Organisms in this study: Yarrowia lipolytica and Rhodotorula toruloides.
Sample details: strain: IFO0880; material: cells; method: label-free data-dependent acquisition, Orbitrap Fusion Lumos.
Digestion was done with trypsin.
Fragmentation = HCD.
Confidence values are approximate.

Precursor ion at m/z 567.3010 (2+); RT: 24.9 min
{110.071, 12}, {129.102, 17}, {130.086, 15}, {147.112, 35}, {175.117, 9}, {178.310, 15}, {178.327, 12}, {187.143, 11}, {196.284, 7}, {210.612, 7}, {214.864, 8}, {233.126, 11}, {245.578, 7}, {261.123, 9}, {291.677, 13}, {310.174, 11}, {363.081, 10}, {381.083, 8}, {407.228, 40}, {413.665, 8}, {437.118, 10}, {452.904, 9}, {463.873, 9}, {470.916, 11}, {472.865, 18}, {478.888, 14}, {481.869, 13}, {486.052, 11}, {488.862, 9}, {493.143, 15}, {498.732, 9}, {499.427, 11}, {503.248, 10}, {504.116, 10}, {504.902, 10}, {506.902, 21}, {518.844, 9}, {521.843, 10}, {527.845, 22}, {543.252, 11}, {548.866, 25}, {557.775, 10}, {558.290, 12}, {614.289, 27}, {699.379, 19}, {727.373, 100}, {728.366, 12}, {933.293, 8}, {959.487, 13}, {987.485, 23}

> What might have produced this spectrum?
REQEALPYK
Confidence: very strong

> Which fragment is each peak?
{"727.373": "b6+", "407.228": "y3+", "147.112": "y1+", "614.289": "b5+", "987.485": "b8+", "699.379": "a6+", "129.102": "y1-H2O+", "130.086": "y1-NH3+", "959.487": "y8-H2O+", "558.290": "precursor-H2O++", "543.252": "b4+", "310.174": "y2+"}

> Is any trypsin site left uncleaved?
1, located after R1.

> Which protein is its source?
Nuclear movement protein nudC (RHTO0S_14e05270g, A0A061BKN9, Rhodotorula toruloides), residues 32 to 40; number of other genes with the same peptide: 1.

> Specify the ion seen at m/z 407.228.
mz=407.228; ion=y3+; description=the last 3 residues (PYK), charge 1+

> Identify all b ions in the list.
b4, b5, b6 and b8.